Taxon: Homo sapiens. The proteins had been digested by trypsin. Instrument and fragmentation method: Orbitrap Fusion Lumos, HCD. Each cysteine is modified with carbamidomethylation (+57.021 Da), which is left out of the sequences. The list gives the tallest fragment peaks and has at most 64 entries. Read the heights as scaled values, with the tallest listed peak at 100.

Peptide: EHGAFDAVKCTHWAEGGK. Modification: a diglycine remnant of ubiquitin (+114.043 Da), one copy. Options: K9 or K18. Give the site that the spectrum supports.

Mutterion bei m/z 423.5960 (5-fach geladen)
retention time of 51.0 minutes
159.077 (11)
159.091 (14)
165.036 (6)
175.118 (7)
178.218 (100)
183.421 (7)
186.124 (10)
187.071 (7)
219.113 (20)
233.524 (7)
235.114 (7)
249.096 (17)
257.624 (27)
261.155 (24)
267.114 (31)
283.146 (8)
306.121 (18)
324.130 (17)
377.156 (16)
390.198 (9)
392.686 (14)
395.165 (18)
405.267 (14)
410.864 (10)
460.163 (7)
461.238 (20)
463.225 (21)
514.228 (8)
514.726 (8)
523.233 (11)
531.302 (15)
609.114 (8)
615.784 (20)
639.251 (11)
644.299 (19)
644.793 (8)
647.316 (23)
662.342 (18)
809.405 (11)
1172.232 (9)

K9 carries the modification: EHGAFDAVK[GG]CTHWAEGGK. ion(s): y7++ at 392.686, y5 at 461.238 and y6 at 647.316 | fits: K9 | does not fit: K18.

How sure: almost certain, 99%
Peak assignments: 267.114 -> b2 | 261.155 -> y3 | 647.316 -> y6 | 461.238 -> y5 | 219.113 -> internal AF | 644.299 -> y10++ | 306.121 -> b3-H2O | 395.165 -> b4 | 249.096 -> b2-H2O | 324.130 -> b3 | 377.156 -> b4-H2O | 392.686 -> y7++ | 159.091 -> immonium W | 639.251 -> b6-H2O | 159.077 -> internal DA-CO | 523.233 -> y9++ | 186.124 -> y2-H2O | 390.198 -> y4 | 514.726 -> y9-NH3++ | 514.228 -> y9-H2O++ | 187.071 -> internal DA